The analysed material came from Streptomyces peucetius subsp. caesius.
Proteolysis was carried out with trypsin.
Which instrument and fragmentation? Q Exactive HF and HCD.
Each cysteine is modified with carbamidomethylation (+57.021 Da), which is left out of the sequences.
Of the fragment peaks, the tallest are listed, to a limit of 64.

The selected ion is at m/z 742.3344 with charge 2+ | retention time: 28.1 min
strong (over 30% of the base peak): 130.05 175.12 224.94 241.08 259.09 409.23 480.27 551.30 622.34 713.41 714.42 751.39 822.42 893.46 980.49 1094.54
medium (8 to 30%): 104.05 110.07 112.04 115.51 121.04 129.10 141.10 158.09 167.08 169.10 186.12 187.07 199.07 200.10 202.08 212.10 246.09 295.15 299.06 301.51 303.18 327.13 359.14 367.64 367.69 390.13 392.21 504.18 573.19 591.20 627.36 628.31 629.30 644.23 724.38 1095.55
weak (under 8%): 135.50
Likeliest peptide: (+42.01)-SEMNSAAEAAAPHR (prob. 99%)
Modifications: acetylation on the N-terminus; Precursor mass error: +1.4 ppm; Explained intensity: 72%; Bond coverage: 12 of 13; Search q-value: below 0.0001; Observed mass: 1482.654 Da; Residues whose order the peaks leave open: P12-H13
Peak annotations: 104.05 -> imm(M); 110.07 -> imm(H); 130.05 -> b1; 141.10 -> internal AP-CO; 158.09 -> y1-NH3; 169.10 -> internal AP; 175.12 -> y1; 202.08 -> internal NS; 241.08 -> b2-H2O; 246.09 -> internal MN; 259.09 -> b2; 295.15 -> y2-NH3; 390.13 -> b3; 392.21 -> y3-NH3; 409.23 -> y3; 480.27 -> y4; 504.18 -> b4; 551.30 -> y5; 573.19 -> b5-H2O; 591.20 -> b5; 622.34 -> y6; 644.23 -> b6-H2O; 751.39 -> y7; 822.42 -> y8; 893.46 -> y9; 980.49 -> y10; 1094.54 -> y11